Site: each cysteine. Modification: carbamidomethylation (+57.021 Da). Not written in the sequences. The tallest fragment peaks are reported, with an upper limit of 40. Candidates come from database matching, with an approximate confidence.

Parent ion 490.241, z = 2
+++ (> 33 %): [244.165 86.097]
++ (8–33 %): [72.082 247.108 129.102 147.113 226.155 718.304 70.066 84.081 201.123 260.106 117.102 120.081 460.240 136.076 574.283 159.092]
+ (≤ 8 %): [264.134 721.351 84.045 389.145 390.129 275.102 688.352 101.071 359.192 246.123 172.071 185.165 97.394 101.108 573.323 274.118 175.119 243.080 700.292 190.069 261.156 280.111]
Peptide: QYDITDPK
How sure: high
Modifications: none
Explained intensity: 68%
Species: Porites lobata
Observed mass: 978.467 Da
Residues whose order the peaks leave open: Q1-Y2
Matched peaks: 244.165 -> y2, 86.097 -> imm(L/I), 129.102 -> y1-H2O, 147.113 -> y1, 226.155 -> y2-H2O, 718.304 -> b6-H2O, 70.066 -> imm(P), 84.081 -> imm(K-NH3), 460.240 -> y4, 136.076 -> imm(Y), 264.134 -> a2, 84.045 -> imm(Q-NH3), 389.145 -> b3-H2O, 390.129 -> b3-NH3, 275.102 -> b2-NH3, 688.352 -> y6, 101.071 -> a1, 359.192 -> y3, 101.108 -> imm(K), 573.323 -> y5, 274.118 -> b2-H2O

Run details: The sample derives from Porites lobata. Reciprocal transplant experiment with lobe coral colonies from a polluted nearshore site and a less polluted offshore site, testing whether the populations are locally adapted. Fragments of three colonies per population were back- or cross-transplanted for 30 days (4 origin-by-site treatments) and the coral host proteome was compared. Sample details: material: coral fragment; extract: host S9 post-mitochondrial protein fraction, tryptic digest. Digest: trypsin. For these measurements the instrument was Q Exactive and fragmentation was done by HCD.